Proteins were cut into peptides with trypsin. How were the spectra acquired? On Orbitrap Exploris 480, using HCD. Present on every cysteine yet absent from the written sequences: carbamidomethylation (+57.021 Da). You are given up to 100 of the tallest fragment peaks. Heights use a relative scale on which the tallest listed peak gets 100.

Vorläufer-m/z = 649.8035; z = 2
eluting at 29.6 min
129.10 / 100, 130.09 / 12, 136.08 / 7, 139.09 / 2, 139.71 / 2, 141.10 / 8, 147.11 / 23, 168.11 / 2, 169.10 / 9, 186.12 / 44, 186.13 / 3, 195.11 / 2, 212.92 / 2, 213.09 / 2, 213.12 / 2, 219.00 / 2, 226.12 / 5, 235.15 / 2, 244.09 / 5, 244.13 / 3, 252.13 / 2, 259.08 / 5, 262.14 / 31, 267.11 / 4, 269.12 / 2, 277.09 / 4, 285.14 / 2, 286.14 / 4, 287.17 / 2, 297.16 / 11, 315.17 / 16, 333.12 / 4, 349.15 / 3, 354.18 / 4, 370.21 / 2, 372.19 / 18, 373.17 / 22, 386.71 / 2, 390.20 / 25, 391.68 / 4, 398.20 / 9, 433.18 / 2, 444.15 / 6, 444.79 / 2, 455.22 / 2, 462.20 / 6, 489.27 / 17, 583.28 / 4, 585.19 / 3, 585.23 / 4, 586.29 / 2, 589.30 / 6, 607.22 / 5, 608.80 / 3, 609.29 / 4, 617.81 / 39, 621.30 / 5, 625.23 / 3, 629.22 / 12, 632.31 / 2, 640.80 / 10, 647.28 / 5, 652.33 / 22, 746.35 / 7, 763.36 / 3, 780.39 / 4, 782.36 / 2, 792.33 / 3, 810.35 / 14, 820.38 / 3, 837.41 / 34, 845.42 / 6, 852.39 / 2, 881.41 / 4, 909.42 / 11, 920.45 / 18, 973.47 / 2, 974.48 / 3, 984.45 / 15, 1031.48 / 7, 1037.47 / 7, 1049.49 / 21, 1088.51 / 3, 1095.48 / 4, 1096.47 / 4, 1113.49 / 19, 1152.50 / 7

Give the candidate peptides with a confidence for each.
GKEM(+15.99)GQYVQDK
Certainty: 0.99

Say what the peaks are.
y(1)-H2O 129.10, y(1)-NH3 130.09, Imm-Y 136.08, y(1) 147.11, b(2)-H2O 168.11, b(2)-NH3 169.10, b(2) 186.12, QD internal 244.09, y(2)-H2O 244.13, EM(+15.99)-H2O internal 259.08, y(2) 262.14, EM(+15.99) internal 277.09, a(3) 287.17, b(3)-H2O 297.16, b(3) 315.17, M(+15.99)GQ internal 333.12, GQY internal 349.15, y(3)-H2O 372.19, y(3)-NH3 373.17, y(3) 390.20, b(4)-CH4SO 398.20, b(4) 462.20, y(4) 489.27, b(6)-CH4SO 583.28, y(10)-CH4SO^2+ 589.30, parent-CH4SO^2+ 617.81, y(10)^2+ 621.30, parent-H2O^2+ 640.80, b(6) 647.28, y(5) 652.33, b(7)-CH4SO 746.35, y(6)-NH3 763.36, y(6) 780.39, a(7) 782.36, b(7)-H2O 792.33, b(7) 810.35, y(7)-NH3 820.38, y(7) 837.41, b(8)-CH4SO 845.42, a(8) 881.41, b(8) 909.42, y(8)-CH4SO 920.45, b(9)-CH4SO 973.47, b(9)-CH4SO 13C 974.48, y(8) 984.45, b(9) 1037.47, y(9)-CH4SO 1049.49, b(10)-CH4SO 1088.51, y(9)-H2O 1095.48, y(9)-H2O 13C 1096.47, y(9) 1113.49, b(10) 1152.50

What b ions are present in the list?
b2, b3, b4, b6, b7, b8, b9 and b10.

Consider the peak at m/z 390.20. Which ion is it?
What appears at m/z 390.20 is y(3), namely the last 3 residues (QDK), charge 1+.